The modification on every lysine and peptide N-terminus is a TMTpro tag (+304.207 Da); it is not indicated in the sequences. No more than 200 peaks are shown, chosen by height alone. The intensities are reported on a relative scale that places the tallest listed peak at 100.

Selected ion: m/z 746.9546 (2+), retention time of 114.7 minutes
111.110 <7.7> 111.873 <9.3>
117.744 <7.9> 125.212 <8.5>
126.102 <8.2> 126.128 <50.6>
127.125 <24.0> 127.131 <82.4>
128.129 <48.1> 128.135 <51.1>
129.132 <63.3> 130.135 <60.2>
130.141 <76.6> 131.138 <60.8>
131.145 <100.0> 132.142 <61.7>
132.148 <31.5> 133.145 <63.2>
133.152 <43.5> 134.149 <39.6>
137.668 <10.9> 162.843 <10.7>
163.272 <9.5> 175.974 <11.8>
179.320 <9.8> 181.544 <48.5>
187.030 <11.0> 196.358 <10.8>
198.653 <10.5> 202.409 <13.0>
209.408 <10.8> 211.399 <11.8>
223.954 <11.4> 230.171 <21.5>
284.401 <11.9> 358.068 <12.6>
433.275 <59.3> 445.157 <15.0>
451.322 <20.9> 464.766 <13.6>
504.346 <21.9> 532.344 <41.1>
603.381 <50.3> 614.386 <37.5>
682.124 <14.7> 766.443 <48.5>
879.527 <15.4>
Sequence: QVAYIYK (firm)
Formula: C59[13C]14H115N11[15N]4O17
Theoretical neutral mass: 1491.8946 Da
Share of listed intensity explained: 79%
Backbone bonds with an ion: 6 of 6
Source protein: Adenylyl cyclase-associated protein 1 (Cap1, P40124)
Residues: 348-354
Protein's organism: Mus musculus
Order not shown by the fragments: none
Ion assignments:
126.128	reporter ion
127.125	reporter ion
127.131	reporter ion
128.129	reporter ion
128.135	reporter ion
129.132	reporter ion
130.135	reporter ion
130.141	reporter ion
131.138	reporter ion
131.145	reporter ion
132.142	reporter ion
132.148	reporter ion
133.145	reporter ion
133.152	reporter ion
134.149	reporter ion
433.275	b1
451.322	y1
504.346	a2
532.344	b2
603.381	b3
614.386	y2
766.443	b4
879.527	b5

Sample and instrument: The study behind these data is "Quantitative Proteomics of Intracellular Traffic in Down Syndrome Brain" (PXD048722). The sample derives from Mus musculus. Recorded for this sample: strain: Ts65Dn x B6C3F1 offspring; material: cerebral cortex synaptic fraction; extract: Triton-insoluble synaptic fraction. Proteins were proteolysed with trypsin. Mass spectrometer used: Orbitrap Fusion.